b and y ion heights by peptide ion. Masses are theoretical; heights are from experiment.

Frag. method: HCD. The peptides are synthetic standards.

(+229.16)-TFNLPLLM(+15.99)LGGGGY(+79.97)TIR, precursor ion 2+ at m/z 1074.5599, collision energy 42
1) (175.119, 0.29) = y1
2) (288.203, 0.11) = y2
3) (331.218, 0.40) = b1
4) (389.251, 0.04) = y3
5) (478.286, 0.31) = b2
6) (592.329, 1.00) = b3
7) (632.280, 0.02) = y4
8) (689.302, 0.03) = y5
9) (705.413, 0.38) = b4
10) (746.323, 0.04) = y6
11) (802.466, 0.05) = b5
12) (803.345, 0.06) = y7
13) (860.366, 0.11) = y8
14) (915.550, 0.12) = b6
15) (973.450, 0.07) = y9
16) (1028.634, 0.05) = b7

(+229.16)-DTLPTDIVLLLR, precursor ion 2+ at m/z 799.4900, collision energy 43
1) (175.119, 0.94) = y1
2) (288.203, 0.15) = y2
3) (345.197, 0.85) = b1
4) (401.287, 0.14) = y3
5) (446.245, 1.00) = b2
6) (514.371, 0.12) = y4
7) (559.329, 0.93) = b3
8) (613.440, 0.08) = y5
9) (656.382, 0.03) = b4
10) (726.524, 0.74) = y6
11) (757.429, 0.05) = b5
12) (841.551, 0.06) = y7
13) (872.456, 0.89) = b6
14) (942.598, 0.04) = y8
15) (985.540, 0.29) = b7
16) (1039.651, 0.37) = y9
17) (1084.609, 0.14) = b8
18) (1152.735, 0.07) = y10
19) (1197.693, 0.03) = b9
20) (1253.783, 0.17) = y11
21) (1310.777, 0.01) = b10

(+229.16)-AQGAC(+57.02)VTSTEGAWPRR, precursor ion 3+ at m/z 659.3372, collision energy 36
1) (175.119, 0.72) = y1
2) (214.640, 0.15) = y3(2+)
3) (301.207, 0.20) = b1
4) (307.680, 0.08) = y4(2+)
5) (331.220, 0.03) = y2
6) (343.198, 0.05) = y5(2+)
7) (371.709, 0.61) = y6(2+)
8) (428.273, 0.20) = y3
9) (429.266, 0.19) = b2
10) (436.230, 0.08) = y7(2+)
11) (486.287, 0.26) = b3
12) (486.754, 0.08) = y8(2+)
13) (530.270, 0.13) = y9(2+)
14) (557.324, 0.81) = b4
15) (580.794, 0.13) = y10(2+)
16) (614.352, 0.10) = y4
17) (630.328, 0.07) = y11(2+)
18) (685.389, 0.05) = y5
19) (710.344, 0.04) = y12(2+)
20) (717.355, 1.00) = b5
21) (742.411, 0.27) = y6
22) (745.862, 0.03) = y13(2+)
23) (774.373, 0.14) = y14(2+)
24) (816.424, 0.46) = b6
25) (838.402, 0.16) = y15(2+)
26) (871.453, 0.13) = y7
27) (901.446, 0.33) = b15(2+)
28) (917.471, 0.21) = b7
29) (972.501, 0.10) = y8
30) (1004.503, 0.15) = b8
31) (1059.533, 0.16) = y9
32) (1105.551, 0.05) = b9
33) (1160.581, 0.17) = y10
34) (1234.594, 0.11) = b10
35) (1259.649, 0.02) = y11
36) (1291.615, 0.05) = b11
37) (1362.652, 0.08) = b12
38) (1419.680, 0.02) = y12
39) (1548.731, 0.03) = b13
40) (1645.784, 0.02) = b14

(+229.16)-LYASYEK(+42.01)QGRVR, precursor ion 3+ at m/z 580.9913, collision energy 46
1) (175.119, 0.84) = y1
2) (244.159, 0.04) = y4(2+)
3) (274.187, 0.24) = y2
4) (308.188, 0.03) = y5(2+)
5) (343.254, 1.00) = b1
6) (393.241, 0.20) = y6(2+)
7) (430.288, 0.01) = y3
8) (457.762, 0.03) = y7(2+)
9) (487.310, 0.10) = y4
10) (506.318, 0.89) = b2
11) (539.294, 0.05) = y8(2+)
12) (577.355, 0.72) = b3
13) (582.810, 0.05) = y9(2+)
14) (615.369, 0.06) = y5
15) (618.328, 0.06) = y10(2+)
16) (664.387, 0.60) = b4
17) (699.860, 0.04) = y11(2+)
18) (734.393, 0.03) = b10(2+)
19) (785.474, 0.05) = y6
20) (827.450, 0.09) = b5
21) (914.517, 0.04) = y7
22) (956.493, 0.07) = b6
23) (1164.612, 0.03) = y9
24) (1235.649, 0.02) = y10

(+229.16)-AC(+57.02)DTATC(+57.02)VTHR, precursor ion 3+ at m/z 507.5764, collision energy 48
1) (156.593, 0.03) = y2(2+)
2) (175.119, 0.50) = y1
3) (207.116, 0.02) = y3(2+)
4) (301.207, 0.35) = b1
5) (312.178, 0.16) = y2
6) (336.666, 0.02) = y5(2+)
7) (413.226, 0.29) = y3
8) (461.238, 0.32) = b2
9) (512.294, 0.21) = y4
10) (576.265, 1.00) = b3
11) (672.325, 0.18) = y5
12) (677.313, 0.27) = b4
13) (748.350, 0.07) = b5
14) (773.372, 0.10) = y6
15) (844.409, 0.02) = y7

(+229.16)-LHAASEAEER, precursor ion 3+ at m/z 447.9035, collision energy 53
1) (175.119, 0.24) = y1
2) (240.660, 0.26) = b2(2+)
3) (276.179, 0.03) = b3(2+)
4) (304.162, 0.16) = y2
5) (343.254, 1.00) = b1
6) (433.204, 0.02) = y3
7) (480.313, 0.27) = b2
8) (504.241, 0.05) = y4
9) (551.350, 0.02) = b3
10) (720.316, 0.01) = y6

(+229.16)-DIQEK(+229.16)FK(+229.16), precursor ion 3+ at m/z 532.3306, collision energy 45
1) (345.197, 1.00) = b1
2) (376.276, 0.44) = y1
3) (440.805, 0.06) = y3(2+)
4) (458.281, 0.29) = b2
5) (505.326, 0.10) = y4(2+)
6) (523.344, 0.41) = y2
7) (536.824, 0.08) = b5(2+)
8) (569.355, 0.09) = y5(2+)
9) (586.340, 0.33) = b3
10) (610.358, 0.03) = b6(2+)
11) (625.897, 0.14) = y6(2+)
12) (715.382, 0.32) = b4
13) (880.602, 0.03) = y3
14) (1009.645, 0.03) = y4
15) (1137.703, 0.02) = y5

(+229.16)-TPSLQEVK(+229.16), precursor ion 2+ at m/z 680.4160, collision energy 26
1) (331.218, 1.00) = b1
2) (376.276, 0.22) = y1
3) (475.344, 0.19) = y2
4) (515.303, 0.29) = b3
5) (604.387, 0.10) = y3
6) (628.387, 0.08) = b4
7) (732.445, 0.12) = y4
8) (756.445, 0.06) = b5
9) (845.529, 0.03) = y5
10) (885.488, 0.13) = b6
11) (932.561, 0.03) = y6
12) (984.556, 0.09) = b7
13) (1029.614, 0.80) = y7

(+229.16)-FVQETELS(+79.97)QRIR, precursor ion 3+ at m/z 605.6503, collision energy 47
1) (175.119, 0.65) = y1
2) (222.656, 0.02) = y3(2+)
3) (286.685, 0.07) = y4(2+)
4) (288.203, 0.18) = y2
5) (377.239, 1.00) = b1
6) (444.304, 0.03) = y3
7) (476.307, 0.87) = b2
8) (604.366, 0.40) = b3
9) (733.408, 0.21) = b4
10) (834.456, 0.05) = b5

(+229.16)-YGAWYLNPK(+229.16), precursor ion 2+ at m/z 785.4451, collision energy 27
1) (376.276, 0.10) = y1
2) (393.234, 0.19) = b1
3) (450.255, 0.08) = b2
4) (473.328, 1.00) = y2
5) (521.292, 0.23) = b3
6) (587.371, 0.19) = y3
7) (700.456, 0.15) = y4
8) (707.371, 0.26) = b4
9) (863.519, 0.14) = y5
10) (870.435, 0.19) = b5
11) (983.519, 0.17) = b6
12) (1049.598, 0.08) = y6
13) (1097.562, 0.31) = b7
14) (1120.635, 0.02) = y7
15) (1177.657, 0.05) = y8

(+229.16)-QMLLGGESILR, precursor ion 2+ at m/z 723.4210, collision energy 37
1) (175.119, 1.00) = y1
2) (288.203, 0.08) = y2
3) (358.229, 0.58) = b1
4) (488.319, 0.27) = y4
5) (489.269, 0.45) = b2
6) (602.353, 0.45) = b3
7) (674.383, 0.05) = y6
8) (715.437, 0.50) = b4
9) (731.405, 0.30) = y7
10) (772.459, 0.15) = b5
11) (829.480, 0.15) = b6
12) (844.489, 0.38) = y8
13) (957.573, 0.32) = y9
14) (958.523, 0.30) = b7
15) (1045.555, 0.38) = b8
16) (1088.613, 0.50) = y10
17) (1158.639, 0.12) = b9

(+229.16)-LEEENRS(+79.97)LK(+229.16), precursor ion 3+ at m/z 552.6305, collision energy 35
1) (343.254, 0.20) = b1
2) (376.276, 1.00) = y1
3) (463.755, 0.58) = y5(2+)
4) (472.297, 0.31) = b2
5) (489.360, 0.76) = y2
6) (500.767, 0.64) = b6(2+)
7) (584.266, 0.16) = b7(2+)
8) (601.339, 0.56) = b3
9) (656.358, 0.28) = y3
10) (730.382, 0.79) = b4
11) (844.425, 0.14) = b5

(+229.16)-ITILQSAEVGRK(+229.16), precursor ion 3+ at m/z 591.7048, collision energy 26
1) (343.254, 0.32) = b1
2) (344.737, 0.58) = y4(2+)
3) (376.276, 0.15) = y1
4) (444.302, 0.06) = b2
5) (444.777, 0.03) = y6(2+)
6) (488.293, 0.05) = y7(2+)
7) (552.322, 0.07) = y8(2+)
8) (608.864, 0.16) = y9(2+)
9) (665.406, 0.16) = y10(2+)
10) (670.470, 0.12) = b4
11) (688.467, 0.04) = y4
12) (699.419, 0.19) = b11(2+)
13) (715.930, 1.00) = y11(2+)
14) (798.529, 0.10) = b5
15) (885.561, 0.06) = b6
16) (956.598, 0.05) = b7
17) (975.578, 0.04) = y7
18) (1085.640, 0.23) = b8

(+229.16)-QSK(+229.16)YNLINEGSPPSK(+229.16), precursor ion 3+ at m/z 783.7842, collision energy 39
1) (280.684, 0.15) = y3(2+)
2) (329.210, 0.22) = y4(2+)
3) (358.229, 0.12) = b1
4) (376.276, 0.25) = y1
5) (401.763, 0.07) = b3(2+)
6) (445.261, 0.03) = b2
7) (463.308, 0.19) = y2
8) (483.295, 0.08) = b4(2+)
9) (540.316, 1.00) = b5(2+)
10) (560.361, 0.59) = y3
11) (596.858, 0.51) = b6(2+)
12) (653.400, 0.20) = b7(2+)
13) (657.413, 0.86) = y4
14) (710.422, 0.20) = b8(2+)
15) (744.445, 0.07) = y5
16) (774.943, 0.08) = b9(2+)
17) (801.467, 0.13) = y6
18) (802.519, 0.07) = b3
19) (803.454, 0.07) = b10(2+)
20) (846.970, 0.03) = b11(2+)
21) (895.496, 0.02) = b12(2+)
22) (930.509, 0.04) = y7
23) (965.582, 0.02) = b4
24) (1044.552, 0.04) = y8
25) (1079.625, 0.08) = b5
26) (1157.636, 0.01) = y9
27) (1192.709, 0.04) = b6
28) (1305.793, 0.01) = b7